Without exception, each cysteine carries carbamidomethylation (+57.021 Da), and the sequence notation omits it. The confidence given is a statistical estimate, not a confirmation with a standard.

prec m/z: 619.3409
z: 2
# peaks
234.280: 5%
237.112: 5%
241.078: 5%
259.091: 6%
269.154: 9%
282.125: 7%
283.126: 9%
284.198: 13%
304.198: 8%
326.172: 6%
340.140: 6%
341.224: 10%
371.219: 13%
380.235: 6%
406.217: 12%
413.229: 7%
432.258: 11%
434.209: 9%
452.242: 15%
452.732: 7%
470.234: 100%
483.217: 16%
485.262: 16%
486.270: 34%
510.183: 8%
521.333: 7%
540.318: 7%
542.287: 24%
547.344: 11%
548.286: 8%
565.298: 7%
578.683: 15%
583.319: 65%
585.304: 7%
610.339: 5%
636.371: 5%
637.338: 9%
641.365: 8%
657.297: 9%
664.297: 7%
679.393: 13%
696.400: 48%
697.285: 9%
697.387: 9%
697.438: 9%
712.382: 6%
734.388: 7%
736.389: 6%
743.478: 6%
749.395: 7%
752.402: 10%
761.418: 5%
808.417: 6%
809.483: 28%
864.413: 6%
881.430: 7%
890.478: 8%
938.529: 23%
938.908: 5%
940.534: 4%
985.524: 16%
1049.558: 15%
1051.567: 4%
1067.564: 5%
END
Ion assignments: 470.234 y5 | 583.319 y6 +I | 696.400 y7 +L | 809.483 y8 +L | 938.529 y9 +E | 1067.564 y10 +E | 542.287 b5 | 1049.558 y10-H2O | 610.339 precursor-H2O^2+ | 259.091 int EE | 284.198 int LIG | 485.262 int LEEL
Ranking: {"GLEELLIGGSHL": "99%"}
Mods: none
Calculated monoisotopic mass: 1236.6714 Da
Precursor error: -3.4 ppm
Explained intensity: 44%
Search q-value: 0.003
Taxon: Mus musculus
Termini: one end was not made by the enzyme

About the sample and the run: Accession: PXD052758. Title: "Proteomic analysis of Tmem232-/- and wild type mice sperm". The sample derives from Mus musculus. The sample: material: sperm from caudal epididymis; time: 8 weeks old; multiplexed genotypes: Tmem232 knockout and wild type. The enzyme used for digestion was trypsin. Acquisition instrument: timsTOF Pro. Multiply charged fragments may be listed at their singly charged m/z, since the data were charge-deconvoluted.